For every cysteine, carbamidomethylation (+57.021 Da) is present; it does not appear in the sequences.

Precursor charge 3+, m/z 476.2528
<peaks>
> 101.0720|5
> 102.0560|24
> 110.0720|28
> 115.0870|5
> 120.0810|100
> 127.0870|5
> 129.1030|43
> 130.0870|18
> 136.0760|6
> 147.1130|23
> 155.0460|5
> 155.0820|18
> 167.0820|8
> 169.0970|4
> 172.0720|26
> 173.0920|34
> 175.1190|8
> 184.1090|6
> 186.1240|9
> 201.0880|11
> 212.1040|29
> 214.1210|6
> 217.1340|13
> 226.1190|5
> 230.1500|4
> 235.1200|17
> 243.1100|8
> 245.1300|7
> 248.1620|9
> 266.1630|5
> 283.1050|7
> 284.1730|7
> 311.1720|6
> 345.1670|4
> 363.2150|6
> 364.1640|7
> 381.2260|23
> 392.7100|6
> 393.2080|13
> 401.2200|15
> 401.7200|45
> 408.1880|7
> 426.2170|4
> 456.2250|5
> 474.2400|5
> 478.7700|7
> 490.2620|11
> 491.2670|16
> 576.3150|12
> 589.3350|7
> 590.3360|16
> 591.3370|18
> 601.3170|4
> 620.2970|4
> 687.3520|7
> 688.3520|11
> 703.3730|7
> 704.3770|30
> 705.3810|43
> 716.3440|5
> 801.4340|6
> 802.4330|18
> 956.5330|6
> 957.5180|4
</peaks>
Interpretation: AEGNVPEHLVPHK
Confidence: high
Chemical formula: C63H99N19O19
Monoisotopic mass: 1425.7365 Da
Error: +0.1 ppm
Share of listed intensity explained: 29%
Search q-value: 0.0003
Organism: Neurospora crassa
Measured neutral mass: 1425.737 Da
Order not fixed by the main ion series: A1-E2, G3-V5, P6-L9
Interpreted peaks: y1+ 147.11, y2+ 284.17, y3+ 381.23, y8+ 956.53, y8++ 478.77, b2+ 201.09, b9++ 474.24, y1-H2O+ 129.10, y1-NH3+ 130.09, y2-H2O+ 266.16, y3-H2O+ 363.22, y10-H2O++ 576.32, a2+ 173.09, immonium E 102.06, immonium H 110.07

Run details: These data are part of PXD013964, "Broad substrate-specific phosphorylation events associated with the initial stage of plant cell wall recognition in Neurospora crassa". The material is from Neurospora crassa. The sample: strain: FGSC 2489; genotype: wild type; medium: Vogel's salts, pre-grown on 2% sucrose; treatment: cellobiose; dose: 0.5%; time: 2 minute. The protease here was trypsin. What were the spectra measured on? Q Exactive.